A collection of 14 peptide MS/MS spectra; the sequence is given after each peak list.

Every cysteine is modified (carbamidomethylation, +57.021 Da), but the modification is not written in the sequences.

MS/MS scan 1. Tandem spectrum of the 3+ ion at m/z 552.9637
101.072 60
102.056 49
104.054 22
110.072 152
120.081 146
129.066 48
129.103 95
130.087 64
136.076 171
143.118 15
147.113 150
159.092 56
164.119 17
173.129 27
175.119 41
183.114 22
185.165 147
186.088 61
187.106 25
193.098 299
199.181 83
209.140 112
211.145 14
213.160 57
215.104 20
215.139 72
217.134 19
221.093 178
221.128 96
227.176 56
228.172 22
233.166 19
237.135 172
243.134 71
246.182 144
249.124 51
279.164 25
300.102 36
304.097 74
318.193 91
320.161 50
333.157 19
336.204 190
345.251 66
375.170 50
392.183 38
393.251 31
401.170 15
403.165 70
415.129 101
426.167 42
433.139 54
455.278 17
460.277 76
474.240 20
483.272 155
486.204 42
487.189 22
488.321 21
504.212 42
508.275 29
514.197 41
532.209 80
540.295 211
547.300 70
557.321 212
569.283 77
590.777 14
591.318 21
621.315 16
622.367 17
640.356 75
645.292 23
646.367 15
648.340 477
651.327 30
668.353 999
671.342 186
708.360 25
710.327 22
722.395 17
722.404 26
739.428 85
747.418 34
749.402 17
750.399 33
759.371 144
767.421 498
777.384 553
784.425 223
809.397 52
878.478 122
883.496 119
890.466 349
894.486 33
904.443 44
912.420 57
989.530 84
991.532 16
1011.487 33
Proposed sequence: HVVFGQVLEGMDVVK
Assignment confidence: 99%
Assignments:
mz,ion
101.072,immonium Q
102.056,immonium E
104.054,immonium M
110.072,immonium H
120.081,immonium F
129.103,y1-H2O
130.087,y1-NH3
147.113,y1
173.129,y3^2+
185.165,internal-VL-CO
186.088,internal-GQ
187.106,internal-DV-CO
209.140,a2
213.160,internal-VL
215.104,internal-DV
215.139,internal-LE-CO
228.172,y2-H2O
237.135,b2
243.134,internal-LE
246.182,y2
304.097,internal-GMD
318.193,b3-H2O
333.157,internal-FGQ
336.204,b3
345.251,y3
403.165,internal-GMDV
433.139,internal-EGMD
455.278,a4
460.277,y4
483.272,b4
540.295,b5
591.318,y5
640.356,a6
648.340,y6
651.327,b6-NH3
668.353,b6
739.428,a7
750.399,b7-NH3
759.371,y7-H2O
767.421,b7
777.384,y7
890.466,y8
989.530,y9
991.532,b9-H2O

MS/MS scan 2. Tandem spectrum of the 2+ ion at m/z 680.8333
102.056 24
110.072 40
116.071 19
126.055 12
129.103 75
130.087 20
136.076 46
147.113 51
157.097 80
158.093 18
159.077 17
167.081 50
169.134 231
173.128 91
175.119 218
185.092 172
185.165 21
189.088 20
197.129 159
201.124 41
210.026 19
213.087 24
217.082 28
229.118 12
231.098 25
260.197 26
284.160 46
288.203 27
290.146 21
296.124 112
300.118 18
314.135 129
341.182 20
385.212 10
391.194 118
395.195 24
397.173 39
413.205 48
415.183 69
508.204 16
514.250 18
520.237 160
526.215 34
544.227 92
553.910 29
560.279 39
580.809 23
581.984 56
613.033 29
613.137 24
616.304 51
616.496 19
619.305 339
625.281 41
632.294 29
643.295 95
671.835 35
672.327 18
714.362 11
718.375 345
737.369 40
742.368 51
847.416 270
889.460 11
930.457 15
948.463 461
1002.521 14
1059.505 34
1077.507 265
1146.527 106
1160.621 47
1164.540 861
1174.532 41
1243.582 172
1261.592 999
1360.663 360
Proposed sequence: VPSETEVVETDR
Assignment confidence: 99%
Assignments:
mz,ion
102.056,immonium E
157.097,internal-PS-CO
158.093,y1-NH3
167.081,internal-PS-H2O
169.134,a2
175.119,y1
185.092,internal-PS
189.088,internal-SE-CO
197.129,b2
201.124,internal-EV-CO
213.087,internal-ET-H2O
217.082,internal-SE
229.118,internal-EV
231.098,internal-ET
284.160,b3
290.146,y2
296.124,internal-PSE-H2O
314.135,internal-PSE
385.212,a4
391.194,y3
395.195,b4-H2O
413.205,b4
415.183,internal-PSET
514.250,b5
520.237,y4
544.227,internal-PSETE
619.305,y5
625.281,b6-H2O
643.295,b6
671.835,precursor-H2O^2+
672.327,precursor-NH3^2+
718.375,y6
742.368,b7
847.416,y7
930.457,y8-H2O
948.463,y8
1059.505,y9-H2O
1077.507,y9
1146.527,y10-H2O
1164.540,y10
1243.582,y11-H2O
1261.592,y11
1360.663,precursor

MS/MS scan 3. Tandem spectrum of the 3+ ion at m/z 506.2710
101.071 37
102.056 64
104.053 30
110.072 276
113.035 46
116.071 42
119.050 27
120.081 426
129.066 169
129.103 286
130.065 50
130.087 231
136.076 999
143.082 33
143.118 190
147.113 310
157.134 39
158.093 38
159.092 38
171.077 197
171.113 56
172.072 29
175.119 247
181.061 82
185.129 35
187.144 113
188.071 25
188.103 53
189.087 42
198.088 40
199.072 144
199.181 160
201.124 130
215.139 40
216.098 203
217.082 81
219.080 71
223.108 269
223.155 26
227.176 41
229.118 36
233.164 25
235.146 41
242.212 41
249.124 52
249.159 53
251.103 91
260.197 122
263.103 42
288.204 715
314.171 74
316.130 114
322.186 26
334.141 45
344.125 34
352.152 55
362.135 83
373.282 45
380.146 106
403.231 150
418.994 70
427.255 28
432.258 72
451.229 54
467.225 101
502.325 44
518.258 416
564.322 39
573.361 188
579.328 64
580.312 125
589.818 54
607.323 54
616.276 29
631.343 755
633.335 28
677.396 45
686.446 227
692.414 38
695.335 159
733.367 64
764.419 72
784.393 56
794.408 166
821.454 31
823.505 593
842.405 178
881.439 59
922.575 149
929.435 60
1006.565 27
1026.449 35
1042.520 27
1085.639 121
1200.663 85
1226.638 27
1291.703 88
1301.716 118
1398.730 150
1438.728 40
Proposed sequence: TNTDYVHLAELLK
Assignment confidence: 99%
Assignments:
mz,ion
102.056,immonium E
110.072,immonium H
129.103,y1-H2O
130.087,y1-NH3
136.076,immonium Y
147.113,y1
187.144,y3^2+
188.103,a2
198.088,b2-H2O
199.072,b2-NH3
216.098,b2
260.197,y2
314.171,internal-LAE
322.186,internal-HLA
362.135,internal-TDY-H2O
373.282,y3
380.146,internal-TDY
427.255,internal-LAEL
451.229,internal-HLAE
502.325,y4
573.361,y5
686.446,y6
823.505,y7
922.575,y8
1085.639,y9
1200.663,y10
1301.716,y11
1398.730,y12-NH3

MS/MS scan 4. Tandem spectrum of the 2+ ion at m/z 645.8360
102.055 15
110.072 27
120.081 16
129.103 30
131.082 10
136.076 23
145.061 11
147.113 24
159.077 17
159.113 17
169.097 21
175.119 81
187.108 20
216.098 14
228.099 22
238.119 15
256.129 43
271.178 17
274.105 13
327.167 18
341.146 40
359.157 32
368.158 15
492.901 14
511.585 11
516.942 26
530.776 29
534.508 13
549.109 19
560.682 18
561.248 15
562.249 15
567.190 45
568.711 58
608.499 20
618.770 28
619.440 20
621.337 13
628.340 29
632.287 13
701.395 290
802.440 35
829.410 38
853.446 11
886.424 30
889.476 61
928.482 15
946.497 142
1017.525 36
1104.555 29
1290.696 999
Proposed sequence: VSSAGSTPSVTAAR
Assignment confidence: 99%
Assignments:
mz,ion
159.113,a2
169.097,b2-H2O
175.119,y1
187.108,b2
216.098,internal-SAG
256.129,b3-H2O
327.167,b4-H2O
701.395,y7
802.440,y8
889.476,y9
928.482,y10-H2O
946.497,y10
1017.525,y11

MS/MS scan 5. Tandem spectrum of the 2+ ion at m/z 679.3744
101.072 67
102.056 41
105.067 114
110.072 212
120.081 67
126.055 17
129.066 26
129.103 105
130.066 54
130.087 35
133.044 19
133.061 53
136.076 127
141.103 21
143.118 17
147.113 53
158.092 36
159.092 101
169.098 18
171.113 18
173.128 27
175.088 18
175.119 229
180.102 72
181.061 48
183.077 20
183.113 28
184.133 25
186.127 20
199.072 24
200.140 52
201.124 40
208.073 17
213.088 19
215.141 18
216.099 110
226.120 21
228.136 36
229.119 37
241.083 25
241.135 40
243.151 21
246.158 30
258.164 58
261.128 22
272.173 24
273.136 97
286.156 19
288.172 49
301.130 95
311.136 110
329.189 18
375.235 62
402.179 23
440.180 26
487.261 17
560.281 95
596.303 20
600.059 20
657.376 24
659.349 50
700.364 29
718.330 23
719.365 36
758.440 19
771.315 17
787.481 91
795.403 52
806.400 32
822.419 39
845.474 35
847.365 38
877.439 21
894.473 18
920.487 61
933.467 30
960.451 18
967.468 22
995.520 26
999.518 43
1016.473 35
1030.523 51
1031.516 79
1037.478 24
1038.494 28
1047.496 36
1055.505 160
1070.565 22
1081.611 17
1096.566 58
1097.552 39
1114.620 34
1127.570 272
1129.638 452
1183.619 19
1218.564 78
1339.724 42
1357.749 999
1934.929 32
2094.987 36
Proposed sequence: IDINDRETLIR
Assignment confidence: 90%
Assignments:
mz,ion
102.056,immonium E
158.092,y1-NH3
175.119,y1
201.124,a2
229.119,b2
787.481,y6
999.518,y8-NH3
1129.638,y9
1357.749,precursor

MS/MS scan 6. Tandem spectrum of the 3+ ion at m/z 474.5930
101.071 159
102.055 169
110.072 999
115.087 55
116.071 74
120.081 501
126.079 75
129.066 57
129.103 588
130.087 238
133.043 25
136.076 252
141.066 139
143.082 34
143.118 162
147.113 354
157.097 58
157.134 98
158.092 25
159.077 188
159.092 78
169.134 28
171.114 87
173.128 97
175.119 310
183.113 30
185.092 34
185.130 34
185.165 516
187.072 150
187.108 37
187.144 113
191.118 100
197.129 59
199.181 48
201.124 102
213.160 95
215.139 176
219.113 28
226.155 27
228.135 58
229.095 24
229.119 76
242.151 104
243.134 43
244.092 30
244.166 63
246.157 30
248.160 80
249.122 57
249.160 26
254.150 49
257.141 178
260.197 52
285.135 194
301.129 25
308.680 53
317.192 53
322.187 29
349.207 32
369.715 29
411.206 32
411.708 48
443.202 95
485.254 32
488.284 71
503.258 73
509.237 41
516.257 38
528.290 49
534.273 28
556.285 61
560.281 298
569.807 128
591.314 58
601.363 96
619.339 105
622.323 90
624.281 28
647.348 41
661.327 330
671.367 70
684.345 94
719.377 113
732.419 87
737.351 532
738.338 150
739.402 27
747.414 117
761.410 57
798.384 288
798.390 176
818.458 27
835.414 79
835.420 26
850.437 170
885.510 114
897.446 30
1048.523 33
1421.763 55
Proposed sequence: HFSAIQHINNLK
Assignment confidence: 99%
Assignments:
mz,ion
101.071,immonium Q
110.072,immonium H
120.081,immonium F
129.103,y1-H2O
130.087,y1-NH3
147.113,y1
257.141,a2
260.197,y2
285.135,b2
369.715,y6^2+
411.206,b7^2+
443.202,b4
488.284,y4
516.257,b9-NH3^2+
528.290,a5
556.285,b5
601.363,y5
684.345,b6
1048.523,b9
1421.763,precursor

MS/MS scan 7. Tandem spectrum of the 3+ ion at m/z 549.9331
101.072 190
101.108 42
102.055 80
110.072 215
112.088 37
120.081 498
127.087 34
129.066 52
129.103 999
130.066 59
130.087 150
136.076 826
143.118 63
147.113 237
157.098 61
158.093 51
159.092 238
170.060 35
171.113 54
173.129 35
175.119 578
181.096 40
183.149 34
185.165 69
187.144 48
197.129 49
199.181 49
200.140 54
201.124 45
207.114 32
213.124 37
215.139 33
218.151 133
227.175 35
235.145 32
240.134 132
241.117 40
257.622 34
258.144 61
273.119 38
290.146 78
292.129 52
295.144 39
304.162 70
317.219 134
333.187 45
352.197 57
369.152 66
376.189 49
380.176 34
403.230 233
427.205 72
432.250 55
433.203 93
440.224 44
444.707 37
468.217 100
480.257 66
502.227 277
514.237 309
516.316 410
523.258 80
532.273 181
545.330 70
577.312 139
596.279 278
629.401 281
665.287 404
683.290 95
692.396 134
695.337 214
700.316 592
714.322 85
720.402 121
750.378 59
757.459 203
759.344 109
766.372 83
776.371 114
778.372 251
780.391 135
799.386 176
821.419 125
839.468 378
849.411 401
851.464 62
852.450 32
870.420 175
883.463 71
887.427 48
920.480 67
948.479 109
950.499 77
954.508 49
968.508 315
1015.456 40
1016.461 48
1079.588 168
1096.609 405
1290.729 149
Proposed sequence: RTEDYLAVWSHDR
Assignment confidence: 99%
Assignments:
mz,ion
102.055,immonium E
110.072,immonium H
112.088,immonium R-NH3
136.076,immonium Y
158.093,y1-NH3
159.092,immonium W
175.119,y1
257.622,y4^2+
273.119,y2-NH3
290.146,y2
427.205,y3
502.227,b4
514.237,y4
665.287,b5
683.290,y5-NH3
700.316,y5
750.378,a6
778.372,b6
799.386,y6
821.419,a7
849.411,b7
870.420,y7
920.480,a8
948.479,b8

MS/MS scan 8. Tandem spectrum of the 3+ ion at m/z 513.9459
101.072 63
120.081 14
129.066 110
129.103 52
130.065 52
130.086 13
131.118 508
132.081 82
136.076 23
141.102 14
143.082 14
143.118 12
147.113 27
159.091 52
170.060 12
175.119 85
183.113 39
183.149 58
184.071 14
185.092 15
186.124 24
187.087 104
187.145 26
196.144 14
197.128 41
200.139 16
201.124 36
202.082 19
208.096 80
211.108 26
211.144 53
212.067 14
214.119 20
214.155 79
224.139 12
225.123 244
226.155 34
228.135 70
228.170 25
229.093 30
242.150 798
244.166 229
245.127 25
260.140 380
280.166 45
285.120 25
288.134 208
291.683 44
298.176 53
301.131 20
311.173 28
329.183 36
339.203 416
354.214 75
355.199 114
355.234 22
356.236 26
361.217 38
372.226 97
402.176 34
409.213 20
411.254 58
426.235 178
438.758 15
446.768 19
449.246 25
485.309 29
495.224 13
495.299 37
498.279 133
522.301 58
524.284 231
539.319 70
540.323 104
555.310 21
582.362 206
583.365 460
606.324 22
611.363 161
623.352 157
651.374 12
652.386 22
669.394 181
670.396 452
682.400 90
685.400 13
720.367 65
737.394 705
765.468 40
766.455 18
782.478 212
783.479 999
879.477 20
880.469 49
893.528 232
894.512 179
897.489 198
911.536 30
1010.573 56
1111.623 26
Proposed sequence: INNSTINTALSHVR
Assignment confidence: 90%
Assignments:
mz,ion
175.119,y1
200.139,a2
211.108,b2-NH3
228.135,b2
449.246,y8^2+
498.279,y4
611.363,y5
682.400,y6
879.477,y8-H2O
880.469,y8-NH3
897.489,y8
1010.573,y9
1111.623,y10

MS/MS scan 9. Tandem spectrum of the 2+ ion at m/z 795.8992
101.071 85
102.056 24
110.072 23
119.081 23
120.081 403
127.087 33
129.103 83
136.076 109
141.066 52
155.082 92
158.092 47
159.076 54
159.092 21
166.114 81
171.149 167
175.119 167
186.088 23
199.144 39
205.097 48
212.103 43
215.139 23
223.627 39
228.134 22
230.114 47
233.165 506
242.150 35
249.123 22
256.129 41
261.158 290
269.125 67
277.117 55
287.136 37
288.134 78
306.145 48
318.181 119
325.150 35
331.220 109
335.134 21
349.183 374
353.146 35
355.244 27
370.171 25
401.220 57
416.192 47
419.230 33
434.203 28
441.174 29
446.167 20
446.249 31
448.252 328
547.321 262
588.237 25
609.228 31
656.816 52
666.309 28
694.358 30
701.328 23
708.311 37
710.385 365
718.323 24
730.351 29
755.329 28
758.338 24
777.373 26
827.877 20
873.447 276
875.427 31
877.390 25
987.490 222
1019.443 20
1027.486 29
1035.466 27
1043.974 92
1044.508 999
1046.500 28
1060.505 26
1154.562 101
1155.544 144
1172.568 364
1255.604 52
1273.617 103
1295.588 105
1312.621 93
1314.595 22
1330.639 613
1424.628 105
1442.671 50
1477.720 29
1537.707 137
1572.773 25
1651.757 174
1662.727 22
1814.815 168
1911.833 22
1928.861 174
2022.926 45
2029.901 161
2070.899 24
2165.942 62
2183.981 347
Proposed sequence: IFGTQGNYYVVSSR
Assignment confidence: 99%
Assignments:
mz,ion
101.071,immonium Q
120.081,immonium F
136.076,immonium Y
141.066,internal-GT-H2O
158.092,y1-NH3
159.076,internal-GT
171.149,internal-VV-CO
175.119,y1
186.088,internal-QG
199.144,internal-VV
205.097,internal-FG
212.103,internal-TQ-H2O
230.114,internal-TQ
233.165,a2
261.158,b2
269.125,internal-GTQ-H2O
287.136,internal-GTQ
288.134,internal-FGT-H2O
306.145,internal-FGT
318.181,b3
335.134,internal-GNY
349.183,y3
401.220,b4-H2O
419.230,b4
434.203,internal-FGTQ
441.174,internal-NYY
448.252,y4
547.321,y5
656.816,y12-H2O^2+
701.328,b7-NH3
710.385,y6
730.351,y13-H2O^2+
873.447,y7
987.490,y8
1027.486,y9-NH3
1044.508,y9
1154.562,y10-H2O
1155.544,y10-NH3
1172.568,y10
1255.604,y11-H2O
1273.617,y11
1312.621,b12-NH3
1330.639,y12
1477.720,y13

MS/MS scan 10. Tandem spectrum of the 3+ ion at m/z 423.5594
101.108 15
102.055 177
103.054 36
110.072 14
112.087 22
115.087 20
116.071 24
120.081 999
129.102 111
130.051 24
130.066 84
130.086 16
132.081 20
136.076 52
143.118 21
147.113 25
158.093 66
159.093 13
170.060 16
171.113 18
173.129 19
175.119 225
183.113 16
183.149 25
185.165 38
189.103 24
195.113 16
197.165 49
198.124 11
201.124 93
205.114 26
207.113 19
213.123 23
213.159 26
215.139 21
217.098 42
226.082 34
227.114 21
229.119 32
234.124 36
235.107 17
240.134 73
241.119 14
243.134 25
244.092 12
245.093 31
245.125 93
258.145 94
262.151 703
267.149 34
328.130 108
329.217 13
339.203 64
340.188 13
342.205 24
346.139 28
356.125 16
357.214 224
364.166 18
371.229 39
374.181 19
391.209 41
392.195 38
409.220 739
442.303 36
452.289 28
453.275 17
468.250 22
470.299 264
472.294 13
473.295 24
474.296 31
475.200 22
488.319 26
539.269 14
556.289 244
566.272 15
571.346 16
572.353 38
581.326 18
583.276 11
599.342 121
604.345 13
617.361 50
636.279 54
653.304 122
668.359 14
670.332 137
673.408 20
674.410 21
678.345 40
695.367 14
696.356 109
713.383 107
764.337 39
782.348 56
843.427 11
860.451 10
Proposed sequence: KEVLENFFSR
Assignment confidence: 99%
Assignments:
mz,ion
101.108,a1
102.055,immonium E
112.087,immonium R-NH3
120.081,immonium F
158.093,y1-NH3
175.119,y1
185.165,internal-VL-CO
201.124,internal-EV-CO
205.114,y3^2+
207.113,internal-FS-CO
213.159,internal-VL
215.139,internal-LE-CO
217.098,internal-FS-H2O
226.082,internal-EN-H2O
229.119,internal-EV
235.107,internal-FS
240.134,b2-H2O
241.119,b2-NH3
243.134,internal-LE
244.092,internal-EN
245.125,y2-NH3
258.145,b2
262.151,y2
329.217,a3
339.203,b3-H2O
340.188,b3-NH3
342.205,internal-EVL
357.214,b3
391.209,y3-H2O
392.195,y3-NH3
409.220,y3
442.303,a4
452.289,b4-H2O
453.275,b4-NH3
470.299,b4
556.289,y4
571.346,a5
581.326,b5-H2O
599.342,b5
653.304,y5-NH3
670.332,y5
695.367,b6-H2O
696.356,b6-NH3
713.383,b6
782.348,y6-NH3
843.427,b7-NH3
860.451,b7

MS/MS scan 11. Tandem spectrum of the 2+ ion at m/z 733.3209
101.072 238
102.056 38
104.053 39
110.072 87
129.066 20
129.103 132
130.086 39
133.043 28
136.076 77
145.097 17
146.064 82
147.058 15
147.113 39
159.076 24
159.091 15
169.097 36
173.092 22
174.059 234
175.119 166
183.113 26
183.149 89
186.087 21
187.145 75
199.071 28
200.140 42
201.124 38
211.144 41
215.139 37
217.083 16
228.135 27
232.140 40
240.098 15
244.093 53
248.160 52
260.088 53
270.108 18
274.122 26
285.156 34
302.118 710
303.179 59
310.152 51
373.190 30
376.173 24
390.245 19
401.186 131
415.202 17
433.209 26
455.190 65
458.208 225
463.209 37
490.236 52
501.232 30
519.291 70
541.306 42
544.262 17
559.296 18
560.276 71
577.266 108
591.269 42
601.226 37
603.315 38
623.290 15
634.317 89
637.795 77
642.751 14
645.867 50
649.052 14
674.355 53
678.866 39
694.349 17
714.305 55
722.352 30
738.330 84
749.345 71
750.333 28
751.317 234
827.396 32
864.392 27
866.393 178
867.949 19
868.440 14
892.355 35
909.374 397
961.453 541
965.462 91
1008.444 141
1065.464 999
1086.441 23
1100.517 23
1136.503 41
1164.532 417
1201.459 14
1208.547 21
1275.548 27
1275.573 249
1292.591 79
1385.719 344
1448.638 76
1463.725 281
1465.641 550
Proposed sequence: (ac)-MQVGVCDDESKR
Assignment confidence: 99%
Assignments:
mz,ion
101.072,immonium Q
102.056,immonium E
104.053,immonium M
133.043,immonium C(cam)
146.064,a1
174.059,b1
175.119,y1
199.071,internal-ES-H2O
200.140,internal-QV-CO
217.083,internal-ES
228.135,internal-QV
274.122,a2
285.156,internal-QVG
302.118,b2
373.190,a3
390.245,y3
401.186,b3
455.190,y7^2+
458.208,b4
519.291,y4
634.317,y5
637.795,y11-H2O^2+
749.345,y6
892.355,y7-NH3
909.374,y7
1008.444,y8
1065.464,y9
1164.532,y10
1275.573,y11-NH3
1292.591,y11
1465.641,precursor

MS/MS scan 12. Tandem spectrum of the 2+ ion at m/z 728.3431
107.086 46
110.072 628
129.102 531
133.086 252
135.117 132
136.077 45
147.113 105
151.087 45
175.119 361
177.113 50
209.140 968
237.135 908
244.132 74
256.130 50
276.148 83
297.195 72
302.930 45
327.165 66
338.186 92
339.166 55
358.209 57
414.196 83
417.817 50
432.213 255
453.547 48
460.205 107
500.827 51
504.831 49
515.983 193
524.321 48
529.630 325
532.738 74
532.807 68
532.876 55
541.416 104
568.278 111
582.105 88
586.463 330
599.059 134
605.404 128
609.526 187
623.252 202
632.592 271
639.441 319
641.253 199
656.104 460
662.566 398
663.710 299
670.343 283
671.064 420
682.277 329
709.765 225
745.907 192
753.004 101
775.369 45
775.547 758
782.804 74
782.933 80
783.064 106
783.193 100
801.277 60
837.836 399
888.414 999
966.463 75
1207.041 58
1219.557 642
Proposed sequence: HVTTEPPTGMEEK
Assignment confidence: 90%
Assignments:
mz,ion
110.072,immonium H
129.102,y1-H2O
147.113,y1
209.140,a2
237.135,b2
256.130,internal-PTG
338.186,b3
432.213,b8^2+
568.278,b5
888.414,y8
1219.557,y11

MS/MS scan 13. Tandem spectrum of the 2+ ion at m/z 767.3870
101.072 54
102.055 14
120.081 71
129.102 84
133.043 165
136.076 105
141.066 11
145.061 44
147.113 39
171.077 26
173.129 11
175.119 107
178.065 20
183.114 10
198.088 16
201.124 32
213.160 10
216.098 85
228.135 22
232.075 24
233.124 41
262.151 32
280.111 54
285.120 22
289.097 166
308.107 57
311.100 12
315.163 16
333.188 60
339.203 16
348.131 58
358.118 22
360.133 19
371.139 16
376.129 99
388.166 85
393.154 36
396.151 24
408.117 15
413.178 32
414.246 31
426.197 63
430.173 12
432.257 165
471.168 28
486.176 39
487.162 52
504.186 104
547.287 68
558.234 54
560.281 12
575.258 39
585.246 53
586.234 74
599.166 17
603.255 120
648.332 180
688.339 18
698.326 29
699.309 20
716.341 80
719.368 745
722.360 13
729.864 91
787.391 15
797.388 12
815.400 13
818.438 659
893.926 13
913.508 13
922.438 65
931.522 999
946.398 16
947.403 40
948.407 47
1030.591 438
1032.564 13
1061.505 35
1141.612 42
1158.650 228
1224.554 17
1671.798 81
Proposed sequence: SGACQVLVATDVASR
Assignment confidence: 99%
Assignments:
mz,ion
101.072,immonium Q
133.043,immonium C(cam)
145.061,b2
175.119,y1
198.088,b3-H2O
213.160,internal-VL
216.098,b3
228.135,internal-QV
232.075,internal-AC
262.151,y2
289.097,internal-CQ
333.188,y3
358.118,b4-H2O
360.133,internal-ACQ
376.129,b4
388.166,internal-CQV
414.246,y4-H2O
432.257,y4
486.176,b5-H2O
487.162,b5-NH3
504.186,b5
547.287,y5
575.258,a6
585.246,b6-H2O
586.234,b6-NH3
603.255,b6
648.332,y6
698.326,b7-H2O
699.309,b7-NH3
716.341,b7
719.368,y7
818.438,y8
913.508,y9-H2O
931.522,y9
1030.591,y10
1141.612,y11-NH3
1158.650,y11

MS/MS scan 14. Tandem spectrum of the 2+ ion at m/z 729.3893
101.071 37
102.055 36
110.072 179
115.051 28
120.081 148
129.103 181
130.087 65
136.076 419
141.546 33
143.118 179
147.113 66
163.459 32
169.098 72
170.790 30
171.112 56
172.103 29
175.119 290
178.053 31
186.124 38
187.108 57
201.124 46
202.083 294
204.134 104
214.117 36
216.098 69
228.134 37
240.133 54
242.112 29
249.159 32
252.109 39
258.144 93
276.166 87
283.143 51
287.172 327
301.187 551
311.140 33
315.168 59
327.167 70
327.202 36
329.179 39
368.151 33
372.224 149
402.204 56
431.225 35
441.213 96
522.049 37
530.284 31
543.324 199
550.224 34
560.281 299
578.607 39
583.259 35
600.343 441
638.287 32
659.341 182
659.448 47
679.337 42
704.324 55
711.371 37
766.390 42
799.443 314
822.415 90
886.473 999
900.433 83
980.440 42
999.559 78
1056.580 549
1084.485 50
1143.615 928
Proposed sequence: SGGISGLSAQGPAVTR
Assignment confidence: 99%
Assignments:
mz,ion
101.071,immonium Q
115.051,internal-GG
143.118,internal-GI-CO
169.098,internal-PA
171.112,internal-GI
175.119,y1
201.124,internal-IS
202.083,b3
228.134,internal-GGI
240.133,internal-GIS-H2O
258.144,internal-GIS
276.166,y2
283.143,internal-QGP
287.172,a4
315.168,b4
402.204,b5
441.213,b6-H2O
543.324,y5
600.343,y6
659.341,b8
711.371,y7-NH3
799.443,y8
886.473,y9
999.559,y10
1056.580,y11
1143.615,y12

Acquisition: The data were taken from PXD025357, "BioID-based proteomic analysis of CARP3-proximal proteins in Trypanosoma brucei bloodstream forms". In terms of species, the sample is from Trypanosoma brucei. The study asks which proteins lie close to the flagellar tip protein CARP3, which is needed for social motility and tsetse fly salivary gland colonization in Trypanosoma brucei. The protease here was trypsin. The measurements were made on Q Exactive. Peaks come from MaxQuant's processed lists, in which most multiply charged fragments are given as 1+.